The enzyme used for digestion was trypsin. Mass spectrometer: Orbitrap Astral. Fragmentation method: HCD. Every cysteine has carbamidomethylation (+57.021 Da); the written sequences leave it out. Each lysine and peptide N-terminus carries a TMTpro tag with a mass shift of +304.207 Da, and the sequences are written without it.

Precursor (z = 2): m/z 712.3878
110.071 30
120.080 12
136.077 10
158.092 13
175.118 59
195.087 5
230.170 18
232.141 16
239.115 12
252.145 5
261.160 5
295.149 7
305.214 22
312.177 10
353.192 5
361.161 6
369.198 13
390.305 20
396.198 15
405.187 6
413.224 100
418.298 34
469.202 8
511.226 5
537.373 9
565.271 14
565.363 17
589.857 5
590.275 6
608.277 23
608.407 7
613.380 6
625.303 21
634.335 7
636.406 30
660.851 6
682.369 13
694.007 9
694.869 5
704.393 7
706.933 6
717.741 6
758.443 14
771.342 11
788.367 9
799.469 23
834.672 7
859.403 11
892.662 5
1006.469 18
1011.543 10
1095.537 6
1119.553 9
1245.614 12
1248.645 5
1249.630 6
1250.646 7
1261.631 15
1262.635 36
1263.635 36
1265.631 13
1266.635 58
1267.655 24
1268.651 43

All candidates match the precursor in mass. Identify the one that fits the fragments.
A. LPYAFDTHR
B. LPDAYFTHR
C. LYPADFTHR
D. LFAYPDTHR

Selected: D, LFAYPDTHR.

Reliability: 99%
Explained peaks:
mz,ion
413.22,y3
175.12,y1
418.30,b1
636.41,b3
110.07,Imm-H
799.47,b4
608.28,y5-NH3
305.21,intact tag
625.30,y5
390.31,a1
1006.47,y8
565.36,b2
396.20,y3-NH3
158.09,y1-NH3
239.12,int(TH)
120.08,Imm-F
859.40,y7
771.34,y6-NH3
312.18,y2
136.08,Imm-Y
1011.54,b6
537.37,a2
788.37,y6
608.41,a3
295.15,y2-NH3
511.23,y4-NH3